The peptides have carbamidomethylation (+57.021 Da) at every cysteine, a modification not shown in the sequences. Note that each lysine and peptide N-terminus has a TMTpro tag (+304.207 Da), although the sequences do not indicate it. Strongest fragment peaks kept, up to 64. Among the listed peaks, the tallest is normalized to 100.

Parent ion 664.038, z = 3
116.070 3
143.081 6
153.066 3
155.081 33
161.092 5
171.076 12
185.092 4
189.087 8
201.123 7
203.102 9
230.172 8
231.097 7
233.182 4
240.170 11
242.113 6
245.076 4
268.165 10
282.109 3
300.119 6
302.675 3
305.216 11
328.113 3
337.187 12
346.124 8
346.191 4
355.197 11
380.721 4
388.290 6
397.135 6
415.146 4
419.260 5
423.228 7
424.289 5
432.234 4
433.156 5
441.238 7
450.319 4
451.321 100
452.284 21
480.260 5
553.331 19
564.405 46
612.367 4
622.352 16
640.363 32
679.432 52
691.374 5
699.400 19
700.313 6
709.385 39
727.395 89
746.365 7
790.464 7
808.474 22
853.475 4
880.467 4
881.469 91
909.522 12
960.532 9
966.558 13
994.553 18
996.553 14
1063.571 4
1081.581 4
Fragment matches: 451.321 y1 | 881.469 b6 | 727.395 b4 | 679.432 y3 | 564.405 y2 | 709.385 b4-H2O | 155.081 int(PG) | 640.363 b3 | 808.474 y4 | 452.284 b1 | 699.400 a4 | 553.331 b2 | 994.553 b7 | 622.352 b3-H2O | 996.553 y6 | 966.558 a7 | 909.522 y5 | 171.076 int(TS-H2O) | 355.197 int(SPGL) | 305.216 tag ion | 268.165 int(PGL) | 203.102 int(TE-CO) | 346.124 int(TED) | 189.087 int(TS) | 790.464 y4-H2O | 231.097 int(TE) | 201.123 int(LS) | 242.113 int(SPG) | 433.156 int(STED) | 161.092 int(TS-CO) | 424.289 a1 | 245.076 int(ED) | 1063.571 b8-H2O | 1081.581 b8 | 853.475 a6 | 612.367 a3 | 185.092 int(SP) | 328.113 int(TED-H2O)
Sequence: FTSSPGLSTEDLK (confidence 0.99)
Chemical formula: C76[13C]14H146N16[15N]4O29 | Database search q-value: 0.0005 | Neutral mass: 1989.092 Da | Order taken from the database: P5-G6

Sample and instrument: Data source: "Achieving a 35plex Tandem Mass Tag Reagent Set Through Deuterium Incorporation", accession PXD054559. Biological source: Homo sapiens. The sample: material: cells. The digestion used trypsin. The technique used to fragment the peptides was HCD.